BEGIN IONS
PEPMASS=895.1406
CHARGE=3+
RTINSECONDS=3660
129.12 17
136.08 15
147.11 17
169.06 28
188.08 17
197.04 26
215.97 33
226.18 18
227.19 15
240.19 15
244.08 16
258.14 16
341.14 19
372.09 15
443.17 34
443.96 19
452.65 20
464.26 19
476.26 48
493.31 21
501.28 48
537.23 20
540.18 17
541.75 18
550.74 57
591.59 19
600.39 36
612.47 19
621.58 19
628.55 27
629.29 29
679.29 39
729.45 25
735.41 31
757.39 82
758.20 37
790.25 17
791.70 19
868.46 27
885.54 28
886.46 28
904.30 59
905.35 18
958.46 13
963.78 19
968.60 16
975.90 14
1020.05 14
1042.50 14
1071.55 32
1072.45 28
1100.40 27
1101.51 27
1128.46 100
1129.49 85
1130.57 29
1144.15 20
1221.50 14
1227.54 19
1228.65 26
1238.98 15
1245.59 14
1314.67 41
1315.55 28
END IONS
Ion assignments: y1-H2O = 129.12 | y1 = 147.11 | a2 = 188.08 | b2 = 215.97 | y2-H2O = 258.14 | y3-NH3 or a4 = 372.09 | y8²⁺ or a5 = 443.17 | b9²⁺ = 452.65 | y4 = 476.26 | b10²⁺ = 501.28 | b11²⁺ = 550.74 | b12²⁺ = 600.39 | b13²⁺ = 629.29 | b7 = 679.29 | y7 = 757.39 | y7+i = 758.20 | y8-NH3 = 868.46 | y8 = 885.54 | b9 = 904.30 | b9+i = 905.35 | y10 = 1071.55 | b11 = 1100.40 | y11 = 1128.46 | y11+i = 1129.49 | y12 = 1227.54 | y13 = 1314.67 | y13+i = 1315.55
Best candidate: NTPSAHAPQPVVGLSVGGEQPALSLEK
Probability correct: 0.99
Elemental formula: C117H191N33O39
Calculated monoisotopic mass: 2682.3977 Da
Matched intensity: 58%
Bond coverage: 15 of 26
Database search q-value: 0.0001
Protein match: ADP-ribosylation factor-binding protein GGA1 (gga1.L, A0A1L8GNW8)
Position in protein: 451-477
Precursor neutral mass: 2682.400 Da
Order not fixed by the main ion series: N1-T2, P3-A7, P8-Q9, G18-E19, P21-L23, S24-E26

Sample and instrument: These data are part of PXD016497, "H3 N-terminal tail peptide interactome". Derived from Xenopus laevis. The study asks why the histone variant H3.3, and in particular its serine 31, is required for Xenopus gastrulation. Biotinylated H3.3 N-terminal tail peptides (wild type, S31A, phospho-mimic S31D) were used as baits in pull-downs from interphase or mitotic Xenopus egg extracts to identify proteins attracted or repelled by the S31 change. Cleavage enzyme: trypsin. MS2 spectra: HCD, acquired on Orbitrap Fusion. Low-resolution MS/MS; allow 0.5 m/z on fragment masses.